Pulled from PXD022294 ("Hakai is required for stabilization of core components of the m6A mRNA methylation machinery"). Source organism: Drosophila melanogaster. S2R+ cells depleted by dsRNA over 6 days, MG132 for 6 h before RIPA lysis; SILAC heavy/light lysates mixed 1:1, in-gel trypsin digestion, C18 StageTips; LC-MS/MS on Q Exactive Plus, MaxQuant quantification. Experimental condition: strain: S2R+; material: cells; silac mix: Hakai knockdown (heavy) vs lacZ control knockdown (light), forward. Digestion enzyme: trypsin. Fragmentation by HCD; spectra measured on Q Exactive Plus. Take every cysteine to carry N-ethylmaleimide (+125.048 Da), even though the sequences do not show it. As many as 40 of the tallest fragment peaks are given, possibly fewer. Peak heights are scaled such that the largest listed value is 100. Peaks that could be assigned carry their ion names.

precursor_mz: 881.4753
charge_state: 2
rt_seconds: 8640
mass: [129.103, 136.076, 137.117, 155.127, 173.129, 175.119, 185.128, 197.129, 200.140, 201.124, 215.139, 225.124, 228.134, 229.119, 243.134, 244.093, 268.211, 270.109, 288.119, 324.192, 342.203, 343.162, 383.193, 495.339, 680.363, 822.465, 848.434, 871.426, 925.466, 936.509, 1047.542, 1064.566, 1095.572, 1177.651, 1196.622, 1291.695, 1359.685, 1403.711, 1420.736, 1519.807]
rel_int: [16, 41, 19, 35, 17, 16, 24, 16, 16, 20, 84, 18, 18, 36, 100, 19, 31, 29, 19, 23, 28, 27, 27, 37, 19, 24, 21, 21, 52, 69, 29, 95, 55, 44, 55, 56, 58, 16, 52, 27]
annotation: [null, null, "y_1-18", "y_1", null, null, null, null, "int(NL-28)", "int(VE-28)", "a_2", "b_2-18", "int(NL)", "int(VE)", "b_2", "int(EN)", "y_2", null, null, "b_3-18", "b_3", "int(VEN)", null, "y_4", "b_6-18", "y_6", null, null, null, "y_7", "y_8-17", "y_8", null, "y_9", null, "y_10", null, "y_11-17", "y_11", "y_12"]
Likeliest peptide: EIVENLQNCVNLLK(+8)
ID confidence: secure, 99%
Lower-ranked matches: -
Theoretical neutral mass: 1760.9222 Da; Precursor mass error: +7.8 ppm; Share of listed intensity explained: 67%; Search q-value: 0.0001; From protein: GTPase-GDP dissociation stimulator vimar (vimar, A1Z6S7); Residues: 592-605; Organism: Drosophila melanogaster